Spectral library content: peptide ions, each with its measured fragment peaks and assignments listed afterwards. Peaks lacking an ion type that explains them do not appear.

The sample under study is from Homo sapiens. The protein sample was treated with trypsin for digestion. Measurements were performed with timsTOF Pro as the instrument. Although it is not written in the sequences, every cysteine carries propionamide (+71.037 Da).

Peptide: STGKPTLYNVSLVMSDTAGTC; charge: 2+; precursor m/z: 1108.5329
294.11   165 [y2]; 333.13   94 [y3-H2O]; 351.14   249 [y3]
374.21   285 [b4]; 422.17   386 [y4]; 431.23   103 [internal SLVM]
523.22   157 [y5]; 572.31   234 [b6]; 638.24   108 [y6]
680.88   109 [b13++]; 685.39   218 [b7]; 725.28   157 [y7]
848.46   145 [b8]; 856.31   206 [y8]; 955.39   446 [y9]
977.48   123 [y18-NH3++]; 1061.55   134 [b10]; 1068.47   103 [y10]
1099.53   999 [precursor-H2O++]; 1137.49   105 [y11-H2O]; 1155.50   198 [y11]
1360.74   398 [b13]
Conf.: 0.99

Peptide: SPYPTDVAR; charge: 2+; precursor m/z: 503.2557
233.13   27 [internal PY-CO]; 246.16   14 [y2]; 261.12   15 [internal PY]
296.13   11 [internal PTD-H2O]; 314.14   26 [internal PTD]; 329.68   56 [y6++]
330.15   12 [b3-H2O]; 345.22   98 [y3]; 348.16   47 [b3]
411.21   19 [y7++]; 413.21   21 [internal PTDV]; 442.24   19 [y4-H2O]
443.22   17 [y4-NH3]; 460.25   63 [y4]; 494.25   24 [precursor-H2O++]
561.30   214 [y5]; 640.34   33 [y6-H2O]; 641.33   51 [y6-NH3]
658.35   999 [y6]; 821.42   314 [y7]; 918.47   17 [y8]
Conf.: 0.99

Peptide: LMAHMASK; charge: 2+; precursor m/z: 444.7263
269.11   136 [internal HM]; 287.14   59 [y5++]; 305.18   126 [y3]
314.15   36 [y6-NH3++]; 322.67   41 [y6++]; 340.14   824 [internal MAH]
388.19   82 [y7++]; 411.18   275 [internal AHMA]; 418.22   40 [y4-H2O]
425.23   77 [a4]; 427.18   66 [internal HMAS]; 436.22   656 [y4]
453.23   118 [b4]; 471.19   250 [internal MAHM]; 555.27   89 [y5-H2O]
556.25   86 [y5-NH3]; 573.28   579 [y5]; 584.27   88 [b5]
626.31   116 [y6-H2O]; 644.32   999 [y6]; 655.31   86 [b6]
775.36   543 [y7]
Conf.: 0.99